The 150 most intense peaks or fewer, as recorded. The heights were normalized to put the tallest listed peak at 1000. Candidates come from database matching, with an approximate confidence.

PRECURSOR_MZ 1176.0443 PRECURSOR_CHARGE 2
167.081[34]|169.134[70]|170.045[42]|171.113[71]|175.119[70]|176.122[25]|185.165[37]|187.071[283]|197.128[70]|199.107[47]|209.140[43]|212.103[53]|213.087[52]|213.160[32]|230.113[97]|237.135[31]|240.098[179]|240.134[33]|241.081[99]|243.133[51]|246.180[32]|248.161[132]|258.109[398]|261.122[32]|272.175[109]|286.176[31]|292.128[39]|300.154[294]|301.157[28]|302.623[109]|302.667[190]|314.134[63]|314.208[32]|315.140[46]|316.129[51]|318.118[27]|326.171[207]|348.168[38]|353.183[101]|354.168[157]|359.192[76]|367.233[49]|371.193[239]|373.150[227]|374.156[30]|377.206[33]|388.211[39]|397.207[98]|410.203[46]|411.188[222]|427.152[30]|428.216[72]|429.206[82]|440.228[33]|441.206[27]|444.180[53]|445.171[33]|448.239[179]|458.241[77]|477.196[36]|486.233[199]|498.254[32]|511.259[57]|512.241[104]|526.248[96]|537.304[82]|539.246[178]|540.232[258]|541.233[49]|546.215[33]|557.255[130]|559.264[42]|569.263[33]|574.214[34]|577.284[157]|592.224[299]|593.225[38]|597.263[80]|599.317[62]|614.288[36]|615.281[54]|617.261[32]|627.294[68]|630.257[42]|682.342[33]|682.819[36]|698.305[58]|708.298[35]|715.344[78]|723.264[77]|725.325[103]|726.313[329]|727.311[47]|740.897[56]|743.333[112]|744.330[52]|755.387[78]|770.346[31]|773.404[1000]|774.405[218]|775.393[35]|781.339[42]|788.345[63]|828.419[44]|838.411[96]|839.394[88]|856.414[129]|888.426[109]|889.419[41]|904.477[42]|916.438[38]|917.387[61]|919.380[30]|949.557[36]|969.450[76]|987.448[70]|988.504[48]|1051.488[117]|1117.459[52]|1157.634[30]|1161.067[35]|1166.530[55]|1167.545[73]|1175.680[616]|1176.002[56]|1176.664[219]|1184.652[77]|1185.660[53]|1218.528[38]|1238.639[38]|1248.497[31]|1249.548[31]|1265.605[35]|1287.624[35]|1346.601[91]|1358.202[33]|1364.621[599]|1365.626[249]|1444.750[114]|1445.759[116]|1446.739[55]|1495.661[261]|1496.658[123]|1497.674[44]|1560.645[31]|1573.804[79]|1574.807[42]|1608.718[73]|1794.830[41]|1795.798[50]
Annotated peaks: 248.161 y2 | 377.206 y3 | 448.239 y4 | 577.284 y5 | 773.404 y7 | 888.426 y8 | 1051.488 y9 | 1166.530 y10 | 1364.621 y12 | 682.819 y12^2 | 1495.661 y13 | 1608.718 y14 | 1794.830 y15 | 258.109 b2 | 371.193 b3 | 428.216 b4 | 557.255 b5 | 743.333 b6 | 856.414 b7 | 987.448 b8 | 359.192 y3-18 | 559.264 y5-18 | 755.387 y7-18 | 1249.548 y11-18 | 1346.601 y12-18 | 240.098 b2-18 | 241.081 b2-17 | 353.183 b3-18 | 354.168 b3-17 | 410.203 b4-18 | 411.188 b4-17 | 539.246 b5-18 | 540.232 b5-17 | 725.325 b6-18 | 726.313 b6-17 | 838.411 b7-18 | 839.394 b7-17 | 969.450 b8-18 | 1560.645 b13-18 | 230.113 a2 | 715.344 a6 | 828.419 a7 | 1167.545 p-17^2 | 169.134 PV-28 internal | 171.113 IG internal | 187.071 GE internal | 197.128 PV internal | 199.107 PT internal | 213.087 DP internal | 243.133 EI internal | 300.154 EIG internal | 314.134 PTD internal | 316.129 EW internal | 326.171 PVE internal | 373.150 GEW internal | 397.207 PVEA internal | 477.196 PTDY internal | 486.233 IGEW internal | 526.248 PVEAE internal | 592.224 PTDYD internal | 627.294 PVEAET internal | 301.157 EIG internal 13C | 374.156 GEW internal 13C | 541.233 b5-17 13C | 593.225 PTDYD internal 13C | 727.311 b6-17 13C | 774.405 y7 13C | 1365.626 y12 13C | 1496.658 y13 13C | 1497.674 y13 13C2
Likeliest peptide: QEIGEWIMPTDYDPVEAETK [99%]
PTMs: none; Precursor mass error: +2.8 ppm; Matched intensity: 67%; Bond coverage: 15 of 19; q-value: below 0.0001; Protein match: Reticulocalbin-3 (EmuJ_000781500, A0A068YDE7); Location: 254-273; Measured neutral mass: 2350.074 Da

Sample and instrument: Origin (species): Echinococcus multilocularis. Protease for the digest: trypsin. Fragmentation method: HCD.